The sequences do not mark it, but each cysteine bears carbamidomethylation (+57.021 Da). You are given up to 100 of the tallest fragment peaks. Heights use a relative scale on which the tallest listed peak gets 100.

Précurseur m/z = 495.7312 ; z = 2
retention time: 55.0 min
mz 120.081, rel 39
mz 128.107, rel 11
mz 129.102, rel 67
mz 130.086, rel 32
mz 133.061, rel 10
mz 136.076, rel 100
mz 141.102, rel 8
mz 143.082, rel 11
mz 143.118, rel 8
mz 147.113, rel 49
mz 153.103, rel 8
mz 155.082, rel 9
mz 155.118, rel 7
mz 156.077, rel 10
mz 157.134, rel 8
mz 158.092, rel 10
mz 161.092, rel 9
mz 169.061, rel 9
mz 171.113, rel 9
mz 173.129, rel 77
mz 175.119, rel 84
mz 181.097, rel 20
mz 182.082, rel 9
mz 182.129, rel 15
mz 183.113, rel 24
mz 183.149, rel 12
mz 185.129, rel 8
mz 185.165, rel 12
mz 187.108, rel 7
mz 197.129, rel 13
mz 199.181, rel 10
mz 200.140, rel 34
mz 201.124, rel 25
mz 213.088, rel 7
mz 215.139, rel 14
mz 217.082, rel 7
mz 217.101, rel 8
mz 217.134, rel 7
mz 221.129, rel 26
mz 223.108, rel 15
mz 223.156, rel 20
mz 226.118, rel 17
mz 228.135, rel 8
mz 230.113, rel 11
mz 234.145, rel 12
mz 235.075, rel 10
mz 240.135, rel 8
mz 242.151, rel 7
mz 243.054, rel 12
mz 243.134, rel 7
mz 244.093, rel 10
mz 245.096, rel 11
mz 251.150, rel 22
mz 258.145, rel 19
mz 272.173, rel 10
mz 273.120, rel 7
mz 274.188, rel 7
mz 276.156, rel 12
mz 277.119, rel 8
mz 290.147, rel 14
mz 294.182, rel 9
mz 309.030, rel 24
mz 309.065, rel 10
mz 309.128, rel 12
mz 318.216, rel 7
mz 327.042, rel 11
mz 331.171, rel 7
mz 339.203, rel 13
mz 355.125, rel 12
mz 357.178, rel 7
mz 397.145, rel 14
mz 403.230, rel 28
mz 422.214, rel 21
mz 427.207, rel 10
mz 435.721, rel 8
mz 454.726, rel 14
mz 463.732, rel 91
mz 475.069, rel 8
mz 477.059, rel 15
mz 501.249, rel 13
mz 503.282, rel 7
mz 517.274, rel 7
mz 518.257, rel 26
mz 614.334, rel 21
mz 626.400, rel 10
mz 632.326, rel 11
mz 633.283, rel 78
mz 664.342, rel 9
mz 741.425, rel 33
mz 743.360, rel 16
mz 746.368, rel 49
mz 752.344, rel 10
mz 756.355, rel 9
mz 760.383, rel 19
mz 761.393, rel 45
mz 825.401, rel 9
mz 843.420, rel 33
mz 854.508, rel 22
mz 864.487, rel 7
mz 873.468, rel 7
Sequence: M[+15.9949]PLDDLDR, 99%
Mods: oxidation on M1
Formula: C40H67N11O16S
Precursor error: -1.0 ppm
Share of listed intensity explained: 27%
Bond coverage: 7 of 7
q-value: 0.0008
Protein: Nuclear pore complex protein Nup107 (NUP107, P57740)
Taxon: Homo sapiens
Observed mass: 989.448 Da
Order not shown by the fragments: none
Assigned peaks: y1 = 175.119, y2 = 290.147, y3 = 403.230, y4 = 518.257, y5 = 633.283, y6 = 746.368, y7 = 843.420, y7(2+) = 422.214, b2 = 245.096, y1-17 = 158.092, y2-17 = 273.120, b2-64 = 181.097, b3-64 = 294.182, b7-64 = 752.344, a2 = 217.101, precursor-64(2+) = 463.732

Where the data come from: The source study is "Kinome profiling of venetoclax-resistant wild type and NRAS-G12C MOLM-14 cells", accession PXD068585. The sample was taken from Homo sapiens. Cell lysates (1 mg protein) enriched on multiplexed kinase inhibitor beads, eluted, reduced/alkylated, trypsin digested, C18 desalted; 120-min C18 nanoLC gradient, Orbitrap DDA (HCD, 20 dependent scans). Sample details: strain: MOLM-14; material: cells; genotype: NRAS G12C; extract: multiplexed kinase inhibitor bead enrichment. Enzymatic digestion was performed using trypsin. Note that the data were acquired on Q Exactive HF with HCD fragmentation.